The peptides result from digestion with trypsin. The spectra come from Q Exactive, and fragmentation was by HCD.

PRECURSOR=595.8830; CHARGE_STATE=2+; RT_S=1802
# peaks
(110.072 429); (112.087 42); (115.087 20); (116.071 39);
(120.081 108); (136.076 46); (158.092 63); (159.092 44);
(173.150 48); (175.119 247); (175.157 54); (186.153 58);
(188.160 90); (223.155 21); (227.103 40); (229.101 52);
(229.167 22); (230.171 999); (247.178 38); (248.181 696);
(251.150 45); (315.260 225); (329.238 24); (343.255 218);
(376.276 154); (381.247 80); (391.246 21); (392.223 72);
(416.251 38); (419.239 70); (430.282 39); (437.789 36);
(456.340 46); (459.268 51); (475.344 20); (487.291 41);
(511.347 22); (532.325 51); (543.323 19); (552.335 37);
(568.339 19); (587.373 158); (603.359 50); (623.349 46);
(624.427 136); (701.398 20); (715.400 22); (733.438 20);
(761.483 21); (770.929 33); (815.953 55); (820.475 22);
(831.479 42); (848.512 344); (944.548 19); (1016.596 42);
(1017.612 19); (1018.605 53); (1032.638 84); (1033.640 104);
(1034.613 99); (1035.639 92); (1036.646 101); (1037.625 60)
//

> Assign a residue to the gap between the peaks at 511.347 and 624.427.
The gap is 113.080, which matches leucine or isoleucine (L/I), residue mass 113.084.

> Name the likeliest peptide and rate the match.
{"(tmt)-LPALHIAAR": 0.98}

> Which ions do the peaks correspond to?
immonium H = 110.07, immonium R-NH3 = 112.09, y1-NH3 = 158.09, y1 = 175.12, tag ion = 230.17, a1 = 315.26, b1 = 343.26, b5++ = 381.25, y8-NH3++ = 416.25, int. PALH = 419.24, y4 = 430.28, b6++ = 437.79, b3 = 511.35, int. PALHI = 532.33, parent-NH3++ = 587.37, int. PALHIA = 603.36, b4 = 624.43, b5 = 761.48, y8-NH3 = 831.48, y8 = 848.51

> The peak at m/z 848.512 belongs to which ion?
The peak at m/z 848.512 is the ion y8, which here means the last 8 residues (PALHIAAR), charge 1+.